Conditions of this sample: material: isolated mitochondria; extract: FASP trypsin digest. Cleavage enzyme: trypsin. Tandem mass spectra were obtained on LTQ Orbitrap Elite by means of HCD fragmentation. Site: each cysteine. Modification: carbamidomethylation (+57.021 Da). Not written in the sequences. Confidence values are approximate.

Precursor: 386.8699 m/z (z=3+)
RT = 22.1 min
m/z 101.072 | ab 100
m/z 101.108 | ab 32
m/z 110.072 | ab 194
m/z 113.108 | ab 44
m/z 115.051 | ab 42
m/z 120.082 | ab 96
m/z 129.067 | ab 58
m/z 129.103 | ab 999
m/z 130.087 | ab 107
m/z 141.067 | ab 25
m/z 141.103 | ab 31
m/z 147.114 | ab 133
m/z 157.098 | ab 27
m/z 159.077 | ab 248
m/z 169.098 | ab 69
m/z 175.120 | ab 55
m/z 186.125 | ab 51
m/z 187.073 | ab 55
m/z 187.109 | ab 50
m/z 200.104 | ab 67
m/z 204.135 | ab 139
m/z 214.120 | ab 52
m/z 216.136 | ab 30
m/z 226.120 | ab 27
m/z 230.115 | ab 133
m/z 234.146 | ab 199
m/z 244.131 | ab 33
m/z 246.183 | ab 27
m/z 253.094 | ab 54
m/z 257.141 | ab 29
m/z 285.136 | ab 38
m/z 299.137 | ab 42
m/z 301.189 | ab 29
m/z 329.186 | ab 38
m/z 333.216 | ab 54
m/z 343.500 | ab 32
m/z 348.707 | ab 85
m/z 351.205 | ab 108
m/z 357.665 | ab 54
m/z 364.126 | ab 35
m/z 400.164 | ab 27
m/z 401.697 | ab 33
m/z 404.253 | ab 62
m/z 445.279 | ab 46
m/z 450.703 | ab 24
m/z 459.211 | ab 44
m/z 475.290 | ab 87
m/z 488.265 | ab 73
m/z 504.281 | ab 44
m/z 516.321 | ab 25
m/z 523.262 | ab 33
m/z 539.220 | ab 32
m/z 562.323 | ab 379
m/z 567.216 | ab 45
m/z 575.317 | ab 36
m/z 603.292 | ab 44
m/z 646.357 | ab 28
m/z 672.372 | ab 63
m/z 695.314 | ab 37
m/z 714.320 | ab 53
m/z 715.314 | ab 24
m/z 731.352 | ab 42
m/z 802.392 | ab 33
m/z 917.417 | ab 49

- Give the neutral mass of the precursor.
  Neutral mass = 3 × (m/z − 1.00728) = 1157.588 Da.

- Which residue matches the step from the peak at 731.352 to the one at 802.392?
  Delta = 71.040; match: alanine (A) (residue mass 71.037).

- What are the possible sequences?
  LKDAQDHFGK (99%)

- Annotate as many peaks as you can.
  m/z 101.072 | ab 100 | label imm(Q)
m/z 101.108 | ab 32 | label imm(K)
m/z 110.072 | ab 194 | label imm(H)
m/z 113.108 | ab 44 | label ?
m/z 115.051 | ab 42 | label ?
m/z 120.082 | ab 96 | label imm(F)
m/z 129.067 | ab 58 | label ?
m/z 129.103 | ab 999 | label y1-H2O
m/z 130.087 | ab 107 | label y1-NH3
m/z 141.067 | ab 25 | label ?
m/z 141.103 | ab 31 | label ?
m/z 147.114 | ab 133 | label y1
m/z 157.098 | ab 27 | label ?
m/z 159.077 | ab 248 | label ?
m/z 169.098 | ab 69 | label ?
m/z 175.120 | ab 55 | label ?
m/z 186.125 | ab 51 | label y2-H2O
m/z 187.073 | ab 55 | label ?
m/z 187.109 | ab 50 | label y2-NH3
m/z 200.104 | ab 67 | label ?
m/z 204.135 | ab 139 | label y2
m/z 214.120 | ab 52 | label ?
m/z 216.136 | ab 30 | label ?
m/z 226.120 | ab 27 | label ?
m/z 230.115 | ab 133 | label ?
m/z 234.146 | ab 199 | label ?
m/z 244.131 | ab 33 | label ?
m/z 246.183 | ab 27 | label ?
m/z 253.094 | ab 54 | label ?
m/z 257.141 | ab 29 | label ?
m/z 285.136 | ab 38 | label ?
m/z 299.137 | ab 42 | label ?
m/z 301.189 | ab 29 | label ?
m/z 329.186 | ab 38 | label ?
m/z 333.216 | ab 54 | label ?
m/z 343.500 | ab 32 | label ?
m/z 348.707 | ab 85 | label ?
m/z 351.205 | ab 108 | label y3
m/z 357.665 | ab 54 | label y6-NH3^2
m/z 364.126 | ab 35 | label ?
m/z 400.164 | ab 27 | label internal DHF
m/z 401.697 | ab 33 | label y7^2
m/z 404.253 | ab 62 | label ?
m/z 445.279 | ab 46 | label ?
m/z 450.703 | ab 24 | label y8-NH3^2
m/z 459.211 | ab 44 | label y8^2
m/z 475.290 | ab 87 | label ?
m/z 488.265 | ab 73 | label y4
m/z 504.281 | ab 44 | label ?
m/z 516.321 | ab 25 | label ?
m/z 523.262 | ab 33 | label y9^2
m/z 539.220 | ab 32 | label ?
m/z 562.323 | ab 379 | label ?
m/z 567.216 | ab 45 | label ?
m/z 575.317 | ab 36 | label ?
m/z 603.292 | ab 44 | label y5
m/z 646.357 | ab 28 | label ?
m/z 672.372 | ab 63 | label ?
m/z 695.314 | ab 37 | label ?
m/z 714.320 | ab 53 | label y6-NH3
m/z 715.314 | ab 24 | label ?
m/z 731.352 | ab 42 | label y6
m/z 802.392 | ab 33 | label y7
m/z 917.417 | ab 49 | label y8
Looks chimeric with: GAAATIDR, charge 2, m/z 387.71; its peaks: 129.067: b2; 175.120: y1; 200.104: b3; 504.281: y4; 575.317: y5; 646.357: y6